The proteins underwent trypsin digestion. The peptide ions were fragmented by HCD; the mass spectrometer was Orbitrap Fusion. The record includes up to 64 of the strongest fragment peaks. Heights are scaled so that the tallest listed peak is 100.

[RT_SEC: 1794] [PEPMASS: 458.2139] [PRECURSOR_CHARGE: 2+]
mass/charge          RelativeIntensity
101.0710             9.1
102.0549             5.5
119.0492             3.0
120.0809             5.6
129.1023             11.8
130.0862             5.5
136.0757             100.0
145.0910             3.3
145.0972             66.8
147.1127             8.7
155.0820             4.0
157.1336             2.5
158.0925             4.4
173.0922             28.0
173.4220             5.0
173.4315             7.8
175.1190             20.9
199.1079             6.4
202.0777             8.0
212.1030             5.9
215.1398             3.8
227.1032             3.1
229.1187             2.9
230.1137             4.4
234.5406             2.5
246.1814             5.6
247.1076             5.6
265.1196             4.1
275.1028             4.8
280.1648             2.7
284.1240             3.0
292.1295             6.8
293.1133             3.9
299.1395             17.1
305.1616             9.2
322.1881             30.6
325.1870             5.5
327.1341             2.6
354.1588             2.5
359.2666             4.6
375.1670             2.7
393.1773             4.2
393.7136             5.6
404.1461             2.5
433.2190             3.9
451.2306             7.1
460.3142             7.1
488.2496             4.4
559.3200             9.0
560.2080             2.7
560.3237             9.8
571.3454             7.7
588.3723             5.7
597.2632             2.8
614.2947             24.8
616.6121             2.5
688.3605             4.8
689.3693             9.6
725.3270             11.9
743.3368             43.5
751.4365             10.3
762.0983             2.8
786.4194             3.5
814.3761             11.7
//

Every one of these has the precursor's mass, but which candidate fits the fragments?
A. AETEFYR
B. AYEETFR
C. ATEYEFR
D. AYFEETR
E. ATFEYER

Candidate C, ATEYEFR.

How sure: confident, 98%
Interpreted peaks:
* 102.0549 = imm. E
* 120.0809 = imm. F
* 136.0757 = imm. Y
* 145.0972 = a2
* 155.0820 = b2-H2O
* 158.0925 = y1-NH3
* 173.0922 = b2
* 175.1190 = y1
* 265.1196 = EY-CO internal
* 275.1028 = EY-H2O internal
* 284.1240 = b3-H2O
* 293.1133 = EY internal
* 299.1395 = y4-NH3²⁺
* 305.1616 = y2-NH3
* 322.1881 = y2
* 433.2190 = y3-H2O
* 451.2306 = y3
* 597.2632 = y4-NH3
* 614.2947 = y4
* 725.3270 = y5-H2O
* 743.3368 = y5